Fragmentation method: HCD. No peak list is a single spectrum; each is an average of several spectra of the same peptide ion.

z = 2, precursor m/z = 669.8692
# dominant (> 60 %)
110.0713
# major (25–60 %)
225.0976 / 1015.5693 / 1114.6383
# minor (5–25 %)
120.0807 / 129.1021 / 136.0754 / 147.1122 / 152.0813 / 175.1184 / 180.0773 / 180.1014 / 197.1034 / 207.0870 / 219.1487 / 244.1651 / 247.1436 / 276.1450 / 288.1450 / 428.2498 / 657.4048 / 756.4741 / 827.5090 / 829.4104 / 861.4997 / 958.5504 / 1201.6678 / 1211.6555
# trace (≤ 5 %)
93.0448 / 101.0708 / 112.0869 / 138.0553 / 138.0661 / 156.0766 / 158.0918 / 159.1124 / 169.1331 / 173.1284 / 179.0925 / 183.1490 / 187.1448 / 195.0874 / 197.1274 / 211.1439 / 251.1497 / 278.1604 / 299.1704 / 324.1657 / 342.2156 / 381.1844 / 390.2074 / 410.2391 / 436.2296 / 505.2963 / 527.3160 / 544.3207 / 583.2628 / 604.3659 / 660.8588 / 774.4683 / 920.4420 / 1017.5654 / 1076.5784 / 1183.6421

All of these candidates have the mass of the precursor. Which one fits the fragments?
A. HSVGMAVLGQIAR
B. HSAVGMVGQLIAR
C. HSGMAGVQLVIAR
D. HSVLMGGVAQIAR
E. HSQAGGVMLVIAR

Which one? A, HSVGMAVLGQIAR. The number of matched b and y ions is 13 for A, 7 for B, 4 for C, 7 for D and 4 for E.

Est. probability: 99%
Labelled peaks:
y1: 175.1184
y5: 544.3207
y6: 657.4048
y7: 756.4741
y8: 827.5090
y9: 958.5504
y10: 1015.5693
y11: 1114.6383
y12: 1201.6678
b2: 225.0976
b3: 324.1657
b4: 381.1844
b6: 583.2628
y1-NH3: 158.0918
y3-NH3: 342.2156
b2-H2O: 207.0870
a2: 197.1034
p-H2O^2: 660.8588
internal LGQ: 299.1704
Imm-Q: 101.0708
Imm-H: 110.0713
Imm-R-NH3: 112.0869